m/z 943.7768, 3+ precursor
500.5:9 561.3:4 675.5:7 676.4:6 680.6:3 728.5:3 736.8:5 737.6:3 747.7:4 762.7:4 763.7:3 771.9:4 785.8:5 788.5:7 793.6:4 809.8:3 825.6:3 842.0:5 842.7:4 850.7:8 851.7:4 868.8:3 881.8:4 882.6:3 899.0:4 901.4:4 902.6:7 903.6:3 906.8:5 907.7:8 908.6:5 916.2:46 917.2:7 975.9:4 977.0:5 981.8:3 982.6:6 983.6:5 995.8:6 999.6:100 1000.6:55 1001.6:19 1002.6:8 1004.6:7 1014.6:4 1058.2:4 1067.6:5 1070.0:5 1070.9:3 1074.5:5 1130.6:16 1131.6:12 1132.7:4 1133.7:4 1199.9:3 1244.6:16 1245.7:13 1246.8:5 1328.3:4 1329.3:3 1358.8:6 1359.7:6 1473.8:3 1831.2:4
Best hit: FN(+0.98)KDQQSAFYEILNMPNLNEEQR 0.55 or FNKDQQ(+0.98)SAFYEILNMPNLNEEQR 0.20 or FNKDQ(+0.98)QSAFYEILNMPNLNEEQR 0.20
The doubt is over which residue is modified.
Source protein: Immunoglobulin G-binding protein A (spa, P38507)
Peaks accounted for under the best match: 500.5 y8++ | 561.3 y4+ | 675.5 y5+ | 680.6 b11++ | 788.5 y6+ | 793.6 b13++ | 850.7 b14++ | 902.6 y7+ | 903.6 y7+ isotope | 916.2 b15++ | 999.6 y8+ | 1000.6 y8+ isotope | 1067.6 b9+ | 1130.6 y9+ | 1131.6 y9+ isotope | 1199.9 b20++ | 1244.6 y10+ | 1245.7 y10+ isotope | 1328.3 b22++ | 1359.7 b11+

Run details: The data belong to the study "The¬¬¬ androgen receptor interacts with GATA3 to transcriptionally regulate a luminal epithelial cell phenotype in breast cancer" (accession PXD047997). The sample was taken from Homo sapiens. The proteins were cleaved with trypsin. Run on LTQ Orbitrap Velos, fragmented with CID. Fragments were measured at unit resolution, so match them within 0.5 m/z.